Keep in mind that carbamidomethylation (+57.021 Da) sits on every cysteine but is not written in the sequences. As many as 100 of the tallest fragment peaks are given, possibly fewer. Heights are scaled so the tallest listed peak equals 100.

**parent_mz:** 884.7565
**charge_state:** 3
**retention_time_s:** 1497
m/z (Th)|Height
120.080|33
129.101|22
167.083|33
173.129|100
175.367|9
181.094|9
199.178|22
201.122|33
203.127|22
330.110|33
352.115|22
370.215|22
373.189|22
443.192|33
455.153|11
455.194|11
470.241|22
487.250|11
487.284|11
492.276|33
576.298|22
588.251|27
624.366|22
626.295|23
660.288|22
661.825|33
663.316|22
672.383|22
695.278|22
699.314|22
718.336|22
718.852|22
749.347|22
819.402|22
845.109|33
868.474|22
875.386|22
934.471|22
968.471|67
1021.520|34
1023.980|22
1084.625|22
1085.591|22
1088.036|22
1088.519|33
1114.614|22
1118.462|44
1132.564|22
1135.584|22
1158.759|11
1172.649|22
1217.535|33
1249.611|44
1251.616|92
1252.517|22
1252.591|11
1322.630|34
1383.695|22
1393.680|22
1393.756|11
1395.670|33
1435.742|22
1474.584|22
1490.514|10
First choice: EMSLQQSAQDVLAPGSESAFGDEKK
Match confidence: fairly high, 90%
Close rivals: nothing close
Modified residues: none | Formula: C111H178N30O43S | Theoretical neutral mass: 2651.2385 Da | Bonds covered: 7 of 24 | Measured neutral mass: 2651.248 Da | Stretches of unproven order: E1-Q6, S7-A8, Q9-D10, P14-F20, G21-K25
Explained peaks:
  968.47 y19^2
  1118.46 b10
  1322.63 y13
  120.08 F immonium
  330.11 b3-18
  443.19 b4-18
  661.83 y13^2
  1217.54 b11
  626.30 y12^2
  875.39 b8
  129.10 y1-18
  576.30 y5
  699.31 b6-18
  1023.98 y20-17^2

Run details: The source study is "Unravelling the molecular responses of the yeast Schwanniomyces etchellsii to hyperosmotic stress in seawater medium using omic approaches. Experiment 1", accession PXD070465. Conditions of this sample: organism: Schwanniomyces etchellsii; strain: CECT 11406; material: yeast cells. The protein sample was treated with trypsin for digestion. Recorded on TripleTOF 6600+.